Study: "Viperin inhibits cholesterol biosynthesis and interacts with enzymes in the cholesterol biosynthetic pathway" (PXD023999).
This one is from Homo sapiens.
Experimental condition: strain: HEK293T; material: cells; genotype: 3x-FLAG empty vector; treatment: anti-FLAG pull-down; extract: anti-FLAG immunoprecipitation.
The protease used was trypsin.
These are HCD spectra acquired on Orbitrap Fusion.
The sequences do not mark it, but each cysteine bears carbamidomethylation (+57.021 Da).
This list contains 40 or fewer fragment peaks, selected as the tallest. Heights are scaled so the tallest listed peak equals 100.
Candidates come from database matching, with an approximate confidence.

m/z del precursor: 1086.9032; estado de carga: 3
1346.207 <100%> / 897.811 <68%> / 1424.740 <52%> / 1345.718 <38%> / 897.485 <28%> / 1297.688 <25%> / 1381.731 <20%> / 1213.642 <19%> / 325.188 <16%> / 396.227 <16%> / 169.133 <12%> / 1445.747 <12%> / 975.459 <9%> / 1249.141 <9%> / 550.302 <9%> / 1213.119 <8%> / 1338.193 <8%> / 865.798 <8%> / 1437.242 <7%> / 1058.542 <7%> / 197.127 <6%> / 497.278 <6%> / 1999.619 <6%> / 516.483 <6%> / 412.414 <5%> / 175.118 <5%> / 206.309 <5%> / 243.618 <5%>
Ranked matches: none found
Precursor neutral mass: 3257.688 Da